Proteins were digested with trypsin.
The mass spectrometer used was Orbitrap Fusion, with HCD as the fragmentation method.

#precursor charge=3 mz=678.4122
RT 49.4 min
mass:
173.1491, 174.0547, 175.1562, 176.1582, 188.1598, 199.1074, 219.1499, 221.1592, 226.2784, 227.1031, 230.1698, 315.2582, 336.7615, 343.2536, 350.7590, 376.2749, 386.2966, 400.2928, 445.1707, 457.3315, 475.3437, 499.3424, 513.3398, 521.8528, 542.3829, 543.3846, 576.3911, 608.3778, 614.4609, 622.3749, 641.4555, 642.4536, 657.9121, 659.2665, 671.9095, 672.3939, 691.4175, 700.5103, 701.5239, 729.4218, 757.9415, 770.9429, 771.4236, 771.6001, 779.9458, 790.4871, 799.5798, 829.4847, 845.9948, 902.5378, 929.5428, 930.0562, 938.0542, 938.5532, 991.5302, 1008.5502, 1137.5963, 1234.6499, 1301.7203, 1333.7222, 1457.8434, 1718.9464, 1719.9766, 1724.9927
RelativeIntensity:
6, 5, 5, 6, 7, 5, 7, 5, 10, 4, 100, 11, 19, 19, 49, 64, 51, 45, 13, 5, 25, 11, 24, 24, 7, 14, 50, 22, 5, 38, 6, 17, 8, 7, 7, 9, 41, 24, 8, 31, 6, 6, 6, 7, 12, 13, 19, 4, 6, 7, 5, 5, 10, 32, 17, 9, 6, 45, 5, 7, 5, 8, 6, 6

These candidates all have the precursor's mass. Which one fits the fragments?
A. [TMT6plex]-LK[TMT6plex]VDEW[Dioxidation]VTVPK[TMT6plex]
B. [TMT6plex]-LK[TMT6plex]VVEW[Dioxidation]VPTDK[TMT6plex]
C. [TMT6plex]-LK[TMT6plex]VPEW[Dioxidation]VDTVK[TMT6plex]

Select C ([TMT6plex]-LK[TMT6plex]VPEW[Dioxidation]VDTVK[TMT6plex]). b and y ions with a match: 10 for A, 10 for B and 22 for C.

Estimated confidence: probable
Annotation: y1+ = 376.2749; y2+ = 475.3437; y3+ = 576.3911; y4+ = 691.4175; y5+ = 790.4871; y6+ = 1008.5502; y7+ = 1137.5963; y8+ = 1234.6499; y9+ = 1333.7222; y10++ = 845.9948; b1+ = 343.2536; b2+ = 700.5103; b2++ = 350.7590; b3+ = 799.5798; b3++ = 400.2928; b5++ = 513.3398; b6++ = 622.3749; b7++ = 671.9095; b8+ = 1457.8434; b8++ = 729.4218; b9++ = 779.9458; b10++ = 829.4847; y2-H2O+ = 457.3315; y6-NH3+ = 991.5302; b9-H2O++ = 770.9429; a1+ = 315.2582; int. PE-CO = 199.1074; int. PE = 227.1031; int. PEW[Dioxidation] = 445.1707; int. PEW[Dioxidation]VD = 659.2665; tag ion = 230.1698